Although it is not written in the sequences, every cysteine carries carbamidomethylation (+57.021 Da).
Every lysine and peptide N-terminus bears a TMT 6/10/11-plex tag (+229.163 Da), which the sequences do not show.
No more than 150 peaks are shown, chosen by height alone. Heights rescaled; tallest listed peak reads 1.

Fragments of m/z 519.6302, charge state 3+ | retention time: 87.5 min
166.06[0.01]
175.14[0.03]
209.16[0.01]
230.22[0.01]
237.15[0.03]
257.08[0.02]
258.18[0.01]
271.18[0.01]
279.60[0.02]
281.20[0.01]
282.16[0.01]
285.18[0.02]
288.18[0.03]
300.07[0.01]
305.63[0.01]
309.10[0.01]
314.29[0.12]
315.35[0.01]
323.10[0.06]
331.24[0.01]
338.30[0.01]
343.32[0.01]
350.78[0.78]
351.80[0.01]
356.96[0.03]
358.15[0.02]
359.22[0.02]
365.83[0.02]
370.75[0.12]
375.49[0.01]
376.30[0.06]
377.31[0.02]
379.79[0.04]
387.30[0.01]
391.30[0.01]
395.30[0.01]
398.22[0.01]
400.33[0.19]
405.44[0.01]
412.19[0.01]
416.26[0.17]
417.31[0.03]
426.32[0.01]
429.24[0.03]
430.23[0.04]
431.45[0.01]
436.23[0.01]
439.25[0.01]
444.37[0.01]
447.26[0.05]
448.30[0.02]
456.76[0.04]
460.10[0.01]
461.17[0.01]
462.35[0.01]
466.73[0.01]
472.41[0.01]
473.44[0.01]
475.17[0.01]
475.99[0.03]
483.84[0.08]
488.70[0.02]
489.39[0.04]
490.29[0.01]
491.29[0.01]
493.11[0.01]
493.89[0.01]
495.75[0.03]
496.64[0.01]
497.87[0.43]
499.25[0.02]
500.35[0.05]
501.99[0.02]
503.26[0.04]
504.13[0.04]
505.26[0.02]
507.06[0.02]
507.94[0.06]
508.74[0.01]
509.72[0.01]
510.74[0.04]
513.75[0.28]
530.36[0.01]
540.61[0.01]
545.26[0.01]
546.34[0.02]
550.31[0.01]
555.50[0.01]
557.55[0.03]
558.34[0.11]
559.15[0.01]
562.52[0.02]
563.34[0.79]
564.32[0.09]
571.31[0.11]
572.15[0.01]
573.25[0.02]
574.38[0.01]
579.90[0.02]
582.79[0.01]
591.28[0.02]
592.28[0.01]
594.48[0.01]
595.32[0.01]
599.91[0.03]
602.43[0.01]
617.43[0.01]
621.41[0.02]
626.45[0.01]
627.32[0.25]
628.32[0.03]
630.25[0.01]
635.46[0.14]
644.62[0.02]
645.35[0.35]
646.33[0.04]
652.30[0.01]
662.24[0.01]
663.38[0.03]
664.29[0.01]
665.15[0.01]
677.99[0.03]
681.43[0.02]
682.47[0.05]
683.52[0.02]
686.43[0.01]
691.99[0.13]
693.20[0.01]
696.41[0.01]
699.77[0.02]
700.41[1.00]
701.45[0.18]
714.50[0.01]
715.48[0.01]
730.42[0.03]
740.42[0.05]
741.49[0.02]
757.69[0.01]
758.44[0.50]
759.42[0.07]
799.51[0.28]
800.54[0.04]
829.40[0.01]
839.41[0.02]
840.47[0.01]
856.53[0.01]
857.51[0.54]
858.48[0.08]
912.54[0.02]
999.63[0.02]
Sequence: EAQSLVHFQLR
Confidence: 99%
Alternatives: none
Theoretical neutral mass: 1555.8674 Da
Mass error: +0.9 ppm
Bonds covered: 10 of 10
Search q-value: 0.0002
Source protein: Puratrophin-1 (PLEKHG4, Q58EX7)
Location: 893-903
Organism: Homo sapiens
Order taken from the database: none
Peak labels:
700.41,y5
563.34,y4
350.78,y5^2
857.51,b6
758.44,b5
497.87,b7^2
645.35,b4
799.51,y6
513.75,precursor-18^3
627.32,b4-18
400.33,y6^2 or y10^3
701.45,y5+i
416.26,y3
635.46,b9^2
691.99,b10^2
370.75,b5-18^2 or y9-18^3
558.34,b3
571.31,b8^2
858.48,b6+i
759.42,b5+i
740.42,b5-18
500.35,y8^2
430.23,b2
800.54,y6+i
379.79,b5^2
456.76,y7^2
646.33,b4+i
429.24,b6^2
288.18,y2
175.14,y1
417.31,y3+i
599.91,y10^2
359.22,b1
912.54,y7
546.34,y4-17
741.49,b5-18+i
559.15,b3+i

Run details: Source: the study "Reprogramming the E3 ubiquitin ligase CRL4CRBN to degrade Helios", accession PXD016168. The sample under study is from Homo sapiens. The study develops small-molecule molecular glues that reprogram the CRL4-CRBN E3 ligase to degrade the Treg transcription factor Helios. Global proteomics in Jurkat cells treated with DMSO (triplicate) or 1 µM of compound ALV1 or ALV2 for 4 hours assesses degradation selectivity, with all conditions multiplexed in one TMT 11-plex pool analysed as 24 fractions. The sample: run type: fraction series; strain: Jurkat; material: cells; health: T-cell acute lymphoblastic leukemia cell line; time: 4 hours; tmt channels: vehicle (DMSO) x3, ALV1 1 µM, ALV2 1 µM; fraction: 7. The proteins had been digested by trypsin. The spectra come from Orbitrap Fusion Lumos, and fragmentation was by CID. Fragment tolerance: 0.5 m/z.